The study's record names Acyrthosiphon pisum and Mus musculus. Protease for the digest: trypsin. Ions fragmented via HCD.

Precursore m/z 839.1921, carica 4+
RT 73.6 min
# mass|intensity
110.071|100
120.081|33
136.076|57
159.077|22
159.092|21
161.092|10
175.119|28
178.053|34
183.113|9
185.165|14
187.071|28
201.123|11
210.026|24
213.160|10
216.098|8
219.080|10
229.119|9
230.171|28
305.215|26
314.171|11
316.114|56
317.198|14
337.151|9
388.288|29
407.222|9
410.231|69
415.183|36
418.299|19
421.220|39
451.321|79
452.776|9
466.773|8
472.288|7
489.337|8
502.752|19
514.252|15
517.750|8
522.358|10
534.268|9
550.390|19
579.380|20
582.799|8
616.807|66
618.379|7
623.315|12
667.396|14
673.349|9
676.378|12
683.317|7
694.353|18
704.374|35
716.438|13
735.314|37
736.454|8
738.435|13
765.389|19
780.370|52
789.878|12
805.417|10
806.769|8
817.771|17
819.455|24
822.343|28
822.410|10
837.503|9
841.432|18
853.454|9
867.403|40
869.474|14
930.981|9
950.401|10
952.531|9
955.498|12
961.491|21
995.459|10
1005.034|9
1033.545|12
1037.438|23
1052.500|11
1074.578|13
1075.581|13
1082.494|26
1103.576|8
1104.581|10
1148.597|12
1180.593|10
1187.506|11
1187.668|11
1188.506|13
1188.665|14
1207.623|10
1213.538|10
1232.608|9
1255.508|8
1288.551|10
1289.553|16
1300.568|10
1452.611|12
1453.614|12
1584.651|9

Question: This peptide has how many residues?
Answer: Residues: 23.

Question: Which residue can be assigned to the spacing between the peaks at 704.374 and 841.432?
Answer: It works out to 137.058, which fits histidine (H) (residue mass 137.059).

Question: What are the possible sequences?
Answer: VRYDGIHYLDIVDC(cam)K(tmtpro)SYDTGEVK(tmtpro)
Probability correct: 99%
Other contenders: none close

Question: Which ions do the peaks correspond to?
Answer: 110.071 [imm H], 451.321 [y1], 616.807 [b10++], 136.076 [imm Y], 421.220 [b7++], 704.374 [b6], 120.081 [b2-NH3++], 305.215 [whole tag], 502.752 [b8++], 550.390 [y2], 841.432 [b7], 676.378 [a6], 955.498 [y11++], 1005.034 [y12++], 837.503 [y5], 1232.608 [b10], 673.349 [b11++], 534.268 [b4], 952.531 [y6], 736.454 [y4]